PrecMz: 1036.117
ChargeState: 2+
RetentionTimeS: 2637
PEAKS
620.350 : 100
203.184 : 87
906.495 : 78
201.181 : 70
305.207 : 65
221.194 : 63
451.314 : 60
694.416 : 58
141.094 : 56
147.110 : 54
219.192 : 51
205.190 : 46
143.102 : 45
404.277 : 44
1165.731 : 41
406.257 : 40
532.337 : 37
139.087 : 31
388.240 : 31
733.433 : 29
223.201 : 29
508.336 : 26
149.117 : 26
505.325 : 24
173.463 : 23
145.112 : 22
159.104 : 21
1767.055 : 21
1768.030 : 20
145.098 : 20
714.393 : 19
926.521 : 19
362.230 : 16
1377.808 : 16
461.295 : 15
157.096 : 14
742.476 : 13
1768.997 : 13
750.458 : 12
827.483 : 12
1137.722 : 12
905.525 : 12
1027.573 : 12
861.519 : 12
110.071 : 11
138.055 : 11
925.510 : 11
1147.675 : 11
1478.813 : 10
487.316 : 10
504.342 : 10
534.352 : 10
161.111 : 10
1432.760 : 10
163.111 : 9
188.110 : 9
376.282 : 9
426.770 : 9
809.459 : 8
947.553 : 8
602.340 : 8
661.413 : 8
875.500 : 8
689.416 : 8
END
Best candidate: [iTRAQ8plex]-TVDLK[iTRAQ8plex]PDWGK[iTRAQ8plex] - 99%
Elemental formula: C74[13C]21H155N22[15N]3O25 | Calculated monoisotopic mass: 2070.2242 Da | Cleavages seen: 8 of 9 | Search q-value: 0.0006 | Source protein: Stress-induced-phosphoprotein 1 (STIP1, A0A0B8RZ32) | Precursor neutral mass: 2070.219 Da
Peaks accounted for: 451.314 [y1], 508.336 [y2], 694.416 [y3], 906.495 [y5], 406.257 [b1], 505.325 [b2], 620.350 [b3], 733.433 [b4], 1165.731 [b5], 1377.808 [b7], 689.416 [b7++], 487.316 [b2-H2O], 602.340 [b3-H2O], 661.413 [int DLK[iTRAQ8plex]]

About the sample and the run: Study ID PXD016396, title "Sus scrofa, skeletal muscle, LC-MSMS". Source species: Sus scrofa domesticus. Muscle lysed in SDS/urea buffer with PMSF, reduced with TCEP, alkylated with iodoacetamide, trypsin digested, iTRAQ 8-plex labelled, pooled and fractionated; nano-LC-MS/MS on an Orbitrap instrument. Conditions of this sample: run type: fraction series; strain: Duroc x Landrace x Large White crossbred; material: longissimus dorsi skeletal muscle; multiplexed diets: control (1.31% lysine), lysine deficiency (0.83% lysine), lysine rescue, pooled reference; fraction: 14. Peptides were produced with trypsin as the protease. Fragmentation: HCD; instrument: Orbitrap Fusion.